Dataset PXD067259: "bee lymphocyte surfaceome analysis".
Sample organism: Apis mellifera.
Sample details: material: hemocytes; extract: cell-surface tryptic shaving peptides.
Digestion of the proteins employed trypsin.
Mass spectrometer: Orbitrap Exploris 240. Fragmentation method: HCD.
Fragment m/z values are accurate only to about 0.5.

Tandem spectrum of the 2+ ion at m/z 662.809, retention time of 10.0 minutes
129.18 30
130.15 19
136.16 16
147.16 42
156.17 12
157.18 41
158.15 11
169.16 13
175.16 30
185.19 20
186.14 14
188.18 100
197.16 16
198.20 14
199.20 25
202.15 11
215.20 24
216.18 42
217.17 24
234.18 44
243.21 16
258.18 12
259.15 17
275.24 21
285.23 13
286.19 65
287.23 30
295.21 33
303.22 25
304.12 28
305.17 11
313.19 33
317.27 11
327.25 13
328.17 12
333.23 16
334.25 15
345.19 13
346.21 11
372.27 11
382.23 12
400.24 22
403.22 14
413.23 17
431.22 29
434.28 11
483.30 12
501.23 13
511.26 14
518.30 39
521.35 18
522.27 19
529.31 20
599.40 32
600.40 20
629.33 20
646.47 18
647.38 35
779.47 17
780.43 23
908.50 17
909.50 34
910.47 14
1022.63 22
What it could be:
1. SSELEEESTVSK - confident
Intensity explained: 28%
Source protein: MKI67 FHA domain-interacting nucleolar phosphoprotein-like (552509, A0A7M7GYY4)
Species: Apis mellifera
Neutral mass: 1323.603 Da
Matched peaks:
129.18: y1-H2O
147.16: y1 or a2
157.18: b2-H2O
175.16: b2
234.18: y2
286.19: b3-H2O
304.12: b3
333.23: y3
434.28: y4
511.26: y9^2
518.30: a5
521.35: y5
779.47: y7
908.50: y8